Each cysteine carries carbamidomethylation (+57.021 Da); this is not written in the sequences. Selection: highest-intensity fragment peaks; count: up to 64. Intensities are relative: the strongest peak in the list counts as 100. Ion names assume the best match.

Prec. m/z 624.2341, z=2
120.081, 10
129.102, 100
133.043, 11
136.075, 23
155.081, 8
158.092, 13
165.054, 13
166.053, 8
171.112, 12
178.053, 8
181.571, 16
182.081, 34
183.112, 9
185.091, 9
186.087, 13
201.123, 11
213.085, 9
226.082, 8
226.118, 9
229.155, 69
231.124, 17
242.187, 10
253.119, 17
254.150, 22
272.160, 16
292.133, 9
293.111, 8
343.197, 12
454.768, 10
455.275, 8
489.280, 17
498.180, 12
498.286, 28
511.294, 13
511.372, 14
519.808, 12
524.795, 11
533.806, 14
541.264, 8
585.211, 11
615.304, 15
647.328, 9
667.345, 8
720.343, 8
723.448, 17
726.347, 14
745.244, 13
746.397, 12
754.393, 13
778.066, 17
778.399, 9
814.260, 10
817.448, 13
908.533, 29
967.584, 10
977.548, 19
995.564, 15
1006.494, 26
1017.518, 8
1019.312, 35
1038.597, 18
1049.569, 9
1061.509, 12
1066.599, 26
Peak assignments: 229.155 (y_2), 1019.312 (b_9), 745.244 (b_7), 498.180 (b_5), 343.197 (y_3), 133.043 (Imm-C(cam)), 585.211 (b_6), 293.111 (b_6(2+))
ID: HGMGDSCCNPL
ID confidence: 0.99
Runners-up: -
PTMs: only the fixed ones; Elemental formula: C47H74N16O18S3; Calculated mass: 1246.4529 Da; Matched intensity: 17%; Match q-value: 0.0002; Order taken from the database: H1-D5, P10-L11
Probable second peptide in the scan: IKLRPDANSAY [z=2] - 182.081 (y_1), 242.187 (b_2), 253.119 (y_2), 511.372 (b_4), 908.533 (b_8), 995.564 (b_9), 1006.494 (y_9), 1066.599 (b_10)

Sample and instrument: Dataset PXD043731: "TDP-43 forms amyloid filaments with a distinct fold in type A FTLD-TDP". Material from Homo sapiens was analysed. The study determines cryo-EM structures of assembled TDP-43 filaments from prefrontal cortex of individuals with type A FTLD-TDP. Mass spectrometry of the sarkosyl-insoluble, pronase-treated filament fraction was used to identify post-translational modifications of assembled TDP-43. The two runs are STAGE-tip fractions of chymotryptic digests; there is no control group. Enzymatic digestion was performed using chymotrypsin. Fragmentation was carried out by HCD, with Orbitrap Eclipse as the instrument.